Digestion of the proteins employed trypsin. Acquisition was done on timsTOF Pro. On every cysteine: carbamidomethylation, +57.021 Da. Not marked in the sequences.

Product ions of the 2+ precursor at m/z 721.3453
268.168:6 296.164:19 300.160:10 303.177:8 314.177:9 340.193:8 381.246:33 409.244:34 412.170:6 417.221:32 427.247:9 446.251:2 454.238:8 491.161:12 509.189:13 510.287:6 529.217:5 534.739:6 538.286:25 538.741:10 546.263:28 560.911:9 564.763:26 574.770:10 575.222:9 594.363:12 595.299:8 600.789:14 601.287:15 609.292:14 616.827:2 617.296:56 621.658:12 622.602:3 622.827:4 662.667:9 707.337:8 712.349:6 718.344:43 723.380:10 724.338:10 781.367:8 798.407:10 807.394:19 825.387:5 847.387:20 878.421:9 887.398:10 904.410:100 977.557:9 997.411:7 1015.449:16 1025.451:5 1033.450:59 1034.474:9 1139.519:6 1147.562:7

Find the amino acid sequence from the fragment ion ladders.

The precursor at m/z 721.3453 with charge 2+ has a neutral mass of 1440.676 Da.

y ions in order from the C-terminus, measured from water plus a proton (19.018):
y? 303.177: +284.159 = a gap that may be Q + R (this step gives no order)
y? 417.221: +114.044 = tentatively N, or G + G
y? 546.263: +129.042 = E
y? 617.296: +71.033 = A
y? 718.344: +101.048 = T
y? 847.387: +129.043 = E
y? 904.410: +57.023 = G
y? 1033.450: +129.040 = E
Beyond the last y ion, up to the whole peptide (MH+): 408.23 = residues left unassigned

b-ion series, N-terminus onward, starting at 1.007 (a proton):
b? 296.164: +295.157 = residues left unassigned
b? 409.244: +113.080 = L/I
b? 538.286: +129.042 = E
b? 595.299: +57.013 = G
b? 724.338: +129.039 = E
b? 825.387: +101.049 = T
b? 1139.519: +314.132 = a gap that may be Q + W (this step gives no order)
MH+ minus water minus the last b ion: 284.15 = a gap that may be Q + R (this step gives no order)

Partial sequence: [gap 295.157]LEGETAE[gap 114.044][gap 284.159]. Mass does not tell L from I, so L stands for either.

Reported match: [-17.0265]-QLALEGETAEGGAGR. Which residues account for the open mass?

[-17.0265]-QLA accounts for the 295.157 gap (calc. 295.153).
GG accounts for the 114.044 gap (calc. 114.043).
AGR accounts for the 284.159 gap (calc. 284.160).
Calculated mass 1440.684 Da; observed 1440.676 Da.

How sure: 99%
Fragment assignments:
* 904.41 = y10
* 1033.45 = y11
* 617.30 = y7
* 718.34 = y8
* 409.24 = b4
* 381.25 = a4
* 417.22 = y5
* 546.26 = y6
* 564.76 = y12-H2O^2+
* 538.29 = b5
* 847.39 = y9
* 296.16 = b3
* 807.39 = b8-H2O
* 1015.45 = y11-H2O
* 609.29 = y13^2+
* 724.34 = b7
* 878.42 = b9-H2O
* 303.18 = y3
* 595.30 = b6
* 712.35 = precursor-H2O^2+
* 268.17 = a3
* 1139.52 = b12
* 825.39 = b8